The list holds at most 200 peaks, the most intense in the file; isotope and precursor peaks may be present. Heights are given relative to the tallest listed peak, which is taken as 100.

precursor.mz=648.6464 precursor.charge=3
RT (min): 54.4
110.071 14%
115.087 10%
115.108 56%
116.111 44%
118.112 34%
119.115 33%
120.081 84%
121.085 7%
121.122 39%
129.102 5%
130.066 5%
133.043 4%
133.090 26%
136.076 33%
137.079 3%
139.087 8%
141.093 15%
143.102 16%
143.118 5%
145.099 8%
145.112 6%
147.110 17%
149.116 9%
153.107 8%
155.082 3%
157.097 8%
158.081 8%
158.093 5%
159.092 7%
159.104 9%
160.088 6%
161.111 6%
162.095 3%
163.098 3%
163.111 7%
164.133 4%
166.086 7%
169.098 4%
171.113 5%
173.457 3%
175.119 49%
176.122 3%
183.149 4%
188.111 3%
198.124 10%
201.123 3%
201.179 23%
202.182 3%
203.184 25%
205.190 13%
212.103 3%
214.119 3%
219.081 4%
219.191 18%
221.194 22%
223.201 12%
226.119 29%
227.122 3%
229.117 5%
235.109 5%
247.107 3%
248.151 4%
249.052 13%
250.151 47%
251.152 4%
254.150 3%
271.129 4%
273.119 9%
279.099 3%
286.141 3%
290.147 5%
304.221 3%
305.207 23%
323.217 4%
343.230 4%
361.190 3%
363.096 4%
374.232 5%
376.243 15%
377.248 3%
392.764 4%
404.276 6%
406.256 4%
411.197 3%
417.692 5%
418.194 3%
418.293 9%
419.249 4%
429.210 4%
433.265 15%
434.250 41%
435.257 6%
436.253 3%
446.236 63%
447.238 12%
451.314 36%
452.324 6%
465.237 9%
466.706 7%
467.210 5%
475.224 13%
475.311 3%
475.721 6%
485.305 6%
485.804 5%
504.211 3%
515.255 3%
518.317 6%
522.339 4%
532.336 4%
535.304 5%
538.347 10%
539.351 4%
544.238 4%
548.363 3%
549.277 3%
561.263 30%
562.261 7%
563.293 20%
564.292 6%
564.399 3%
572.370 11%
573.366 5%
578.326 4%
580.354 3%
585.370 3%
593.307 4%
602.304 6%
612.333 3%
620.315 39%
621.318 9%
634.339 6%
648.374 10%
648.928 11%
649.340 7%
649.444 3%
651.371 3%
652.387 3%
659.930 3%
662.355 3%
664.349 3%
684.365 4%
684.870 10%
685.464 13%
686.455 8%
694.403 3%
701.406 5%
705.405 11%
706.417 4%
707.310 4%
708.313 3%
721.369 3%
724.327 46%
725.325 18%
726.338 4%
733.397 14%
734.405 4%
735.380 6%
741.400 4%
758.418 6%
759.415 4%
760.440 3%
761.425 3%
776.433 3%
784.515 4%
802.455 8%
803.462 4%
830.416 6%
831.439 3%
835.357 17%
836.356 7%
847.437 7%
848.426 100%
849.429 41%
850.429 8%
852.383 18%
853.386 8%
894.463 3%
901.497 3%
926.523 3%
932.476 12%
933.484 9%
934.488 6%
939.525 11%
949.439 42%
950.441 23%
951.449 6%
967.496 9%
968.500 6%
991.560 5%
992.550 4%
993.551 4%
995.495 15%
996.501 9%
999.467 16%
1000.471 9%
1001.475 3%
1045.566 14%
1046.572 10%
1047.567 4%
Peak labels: y1+ +R 175.119; y2+ +D 290.147; y4+ +GV 446.236; y5+ +D 561.263; y6+ +Y 724.327; y7+ +Q 852.383; y8+ +P 949.439; y8++ 475.224; b1+ +[iTRAQ8plex]-E 434.250; b2+ +E 563.293; b3+ +G 620.315; b4+ +L 733.397; b5+ +D 848.426; b6+ +F 995.495; y1-NH3+ 158.093; y2-NH3+ 273.119; y4-NH3+ 429.210; y5-NH3+ 544.238; y6-NH3+ 707.310; y7-NH3+ 835.357; y7-H2O++ 417.692; y8-NH3++ 466.706; b3-H2O+ 602.304; b5-H2O+ 830.416; a1+ 406.256; a2+ 535.304; a4+ 705.405; a6+ 967.496; internal GV-CO 129.102; internal GL-CO 143.118; internal GV 157.097; internal GL 171.113; internal PQ-CO 198.124; internal LD-CO 201.123; internal PQ 226.119; internal LD 229.117; internal YD 279.099; internal GLD 286.141; internal PQYD 504.211; immonium Y 136.076; tag reporter 115.108; tag reporter 116.111; tag reporter 118.112; tag reporter 119.115; tag reporter 121.122; immonium Y isotope 137.079; y1+ isotope 176.122; internal PQ isotope 227.122; y7-H2O++ isotope 418.194; b1+ isotope 435.257; y4+ isotope 447.238; y8-NH3++ isotope 467.210; y8++ isotope 475.721; y5+ isotope 562.261; b2+ isotope 564.292; b3+ isotope 621.318; y6-NH3+ isotope 708.313; y6+ isotope 725.325; b4+ isotope 734.405; y7-NH3+ isotope 836.356; b5+ isotope 849.429; b5+ 2nd isotope 850.429; y7+ isotope 853.386; y8+ isotope 950.441; y8+ 2nd isotope 951.449; a6+ isotope 968.500; b6+ isotope 996.501
Peptide: [iTRAQ8plex]-EEGLDFPQYDGVDR
Match confidence: 0.99
Modified residues: an iTRAQ 8-plex tag on the N-terminus
Elemental formula: C78[13C]7H126N21[15N]O30
Theoretical neutral mass: 1942.9215 Da
Precursor mass error: -2.1 ppm
Matched intensity: 51%
Backbone bonds with an ion: 12 of 13
Neutral mass: 1942.917 Da
Residues the ladder does not order: G11-V12

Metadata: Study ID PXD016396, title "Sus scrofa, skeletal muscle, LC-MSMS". Sample species: Sus scrofa domesticus. Muscle lysed in SDS/urea buffer with PMSF, reduced with TCEP, alkylated with iodoacetamide, trypsin digested, iTRAQ 8-plex labelled, pooled and fractionated; nano-LC-MS/MS on an Orbitrap instrument. Recorded for this sample: run type: fraction series; strain: Duroc x Landrace x Large White crossbred; material: longissimus dorsi skeletal muscle; multiplexed diets: control (1.31% lysine), lysine deficiency (0.83% lysine), lysine rescue, pooled reference; fraction: 8. Protein cleavage by trypsin. Fragmentation by HCD; spectra measured on Orbitrap Fusion.